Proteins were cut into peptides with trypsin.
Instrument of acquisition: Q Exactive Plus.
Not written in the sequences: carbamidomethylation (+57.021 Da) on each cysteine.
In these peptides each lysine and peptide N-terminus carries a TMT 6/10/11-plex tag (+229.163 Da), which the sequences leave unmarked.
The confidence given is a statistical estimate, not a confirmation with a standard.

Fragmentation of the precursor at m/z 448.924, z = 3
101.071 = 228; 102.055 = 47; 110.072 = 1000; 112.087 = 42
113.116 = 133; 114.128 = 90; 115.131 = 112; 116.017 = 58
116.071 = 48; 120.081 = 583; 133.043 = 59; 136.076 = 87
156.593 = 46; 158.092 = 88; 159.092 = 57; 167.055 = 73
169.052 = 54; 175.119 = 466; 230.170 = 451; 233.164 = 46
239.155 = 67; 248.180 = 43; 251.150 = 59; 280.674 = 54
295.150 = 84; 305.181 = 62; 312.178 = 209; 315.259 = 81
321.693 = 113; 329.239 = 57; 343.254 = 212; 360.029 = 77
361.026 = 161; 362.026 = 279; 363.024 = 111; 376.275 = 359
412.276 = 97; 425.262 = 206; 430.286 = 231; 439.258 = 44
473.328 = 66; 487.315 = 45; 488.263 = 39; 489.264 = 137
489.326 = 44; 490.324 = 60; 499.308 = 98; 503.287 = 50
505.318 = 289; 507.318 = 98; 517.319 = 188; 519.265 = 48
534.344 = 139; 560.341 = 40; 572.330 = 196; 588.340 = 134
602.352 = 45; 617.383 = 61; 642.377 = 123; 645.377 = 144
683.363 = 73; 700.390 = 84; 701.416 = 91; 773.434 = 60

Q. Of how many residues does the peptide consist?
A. A total of 9 residues.

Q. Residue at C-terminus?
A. Arginine (R)

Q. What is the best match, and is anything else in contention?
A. LSSQQFLHR (0.99)

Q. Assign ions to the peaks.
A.
y1 +R 175.119
y2 +H 312.178
y2^2+ 156.593
y3 +L 425.262
y4 +F 572.330
y5 +Q 700.390
b1 +L 343.254
b2 +S 430.286
b3 +S 517.319
b4 +Q 645.377
b5 +Q 773.434
y1-NH3 158.092
y2-NH3 295.150
y5-NH3 683.363
b2-H2O 412.276
b3-H2O 499.308
a1 315.259
a3 489.326
a4 617.383
int. LH 251.150
Q immonium 101.071
H immonium 110.072
R-NH3 immonium 112.087
F immonium 120.081
tag ion 230.170

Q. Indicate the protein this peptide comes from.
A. Calsyntenin-3 (CLSTN3, A0A8I3S4W0), residues 903 to 911.

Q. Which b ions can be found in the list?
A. b1, b2, b3, b4 and b5.

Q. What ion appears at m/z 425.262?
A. m/z 425.262 represents y3, namely the last 3 residues (LHR), charge 1+.